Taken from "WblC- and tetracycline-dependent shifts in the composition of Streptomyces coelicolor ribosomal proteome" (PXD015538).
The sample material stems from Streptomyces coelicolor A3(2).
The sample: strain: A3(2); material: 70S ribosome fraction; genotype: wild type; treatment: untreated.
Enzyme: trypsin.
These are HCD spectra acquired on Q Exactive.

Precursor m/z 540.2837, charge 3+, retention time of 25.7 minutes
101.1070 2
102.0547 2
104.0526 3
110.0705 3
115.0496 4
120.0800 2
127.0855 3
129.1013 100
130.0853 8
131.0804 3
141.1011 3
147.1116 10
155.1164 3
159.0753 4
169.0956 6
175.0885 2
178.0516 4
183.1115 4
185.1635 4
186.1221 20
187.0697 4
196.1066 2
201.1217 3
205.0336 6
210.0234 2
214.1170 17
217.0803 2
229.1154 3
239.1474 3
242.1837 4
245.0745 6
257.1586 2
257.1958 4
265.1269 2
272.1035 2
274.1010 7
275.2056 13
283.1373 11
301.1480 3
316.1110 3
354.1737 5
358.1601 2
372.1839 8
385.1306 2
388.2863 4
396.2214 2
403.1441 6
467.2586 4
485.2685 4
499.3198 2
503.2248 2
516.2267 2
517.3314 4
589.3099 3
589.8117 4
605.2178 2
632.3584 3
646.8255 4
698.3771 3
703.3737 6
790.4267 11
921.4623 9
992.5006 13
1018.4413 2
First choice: GGVLDGKAMSADEIKK
Confidence: very strong, 99%
PTMs: none | Formula: C68H119N19O24S | Calculated monoisotopic mass: 1617.8396 Da | Precursor mass error: -6.4 ppm | Intensity explained: 71% | Backbone bonds with an ion: 12 of 15 | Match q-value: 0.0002
Identified fragments:
101.1070 2 imm. K
102.0547 2 imm. E
104.0526 3 imm. M
110.0705 3 unknown
115.0496 4 b_2
120.0800 2 unknown
127.0855 3 unknown
129.1013 100 y_1-H2O
130.0853 8 y_1-NH3
131.0804 3 unknown
141.1011 3 unknown
147.1116 10 y_1
155.1164 3 unknown
159.0753 4 unknown
169.0956 6 unknown
175.0885 2 unknown
178.0516 4 unknown
183.1115 4 unknown
185.1635 4 unknown
186.1221 20 a_3
187.0697 4 unknown
196.1066 2 b_3-H2O
201.1217 3 unknown
205.0336 6 unknown
210.0234 2 unknown
214.1170 17 b_3
217.0803 2 unknown
229.1154 3 unknown
239.1474 3 unknown
242.1837 4 unknown
245.0745 6 unknown
257.1586 2 internal-GKA
257.1958 4 y_2-H2O
265.1269 2 unknown
272.1035 2 unknown
274.1010 7 internal-SAD
275.2056 13 y_2
283.1373 11 unknown
301.1480 3 internal-DGK
316.1110 3 internal-ADE
354.1737 5 unknown
358.1601 2 internal-DEI
372.1839 8 internal-DGKA
385.1306 2 unknown
388.2863 4 y_3
396.2214 2 unknown
403.1441 6 internal-SADE
467.2586 4 unknown
485.2685 4 unknown
499.3198 2 y_4-H2O
503.2248 2 unknown
516.2267 2 unknown
517.3314 4 y_4
589.3099 3 y_11^2
589.8117 4 y_11^2 M+1
605.2178 2 unknown
632.3584 3 y_5
646.8255 4 y_12^2
698.3771 3 b_8
703.3737 6 y_13^2
790.4267 11 y_7
921.4623 9 y_8
992.5006 13 y_9
1018.4413 2 unknown